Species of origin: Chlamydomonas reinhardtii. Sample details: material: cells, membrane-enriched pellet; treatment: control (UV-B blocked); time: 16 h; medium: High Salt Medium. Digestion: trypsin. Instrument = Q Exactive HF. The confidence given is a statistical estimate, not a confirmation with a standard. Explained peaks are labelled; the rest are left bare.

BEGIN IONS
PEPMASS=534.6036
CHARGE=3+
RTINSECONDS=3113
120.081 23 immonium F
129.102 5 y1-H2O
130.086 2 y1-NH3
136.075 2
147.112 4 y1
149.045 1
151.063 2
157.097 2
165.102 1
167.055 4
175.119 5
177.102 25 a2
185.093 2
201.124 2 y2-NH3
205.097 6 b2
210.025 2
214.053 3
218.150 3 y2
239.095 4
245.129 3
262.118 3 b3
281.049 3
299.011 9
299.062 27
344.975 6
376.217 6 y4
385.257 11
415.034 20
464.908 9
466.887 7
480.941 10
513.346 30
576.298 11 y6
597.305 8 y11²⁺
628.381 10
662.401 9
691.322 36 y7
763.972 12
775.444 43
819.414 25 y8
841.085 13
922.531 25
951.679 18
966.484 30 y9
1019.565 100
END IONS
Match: GFGFINFKDAESAAK
Conf.: almost certain
Elemental formula: C74H108N18O22; Calculated mass: 1600.7886 Da; Mass error: +0.3 ppm; Intensity explained: 33%; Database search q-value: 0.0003; Measured neutral mass: 1600.789 Da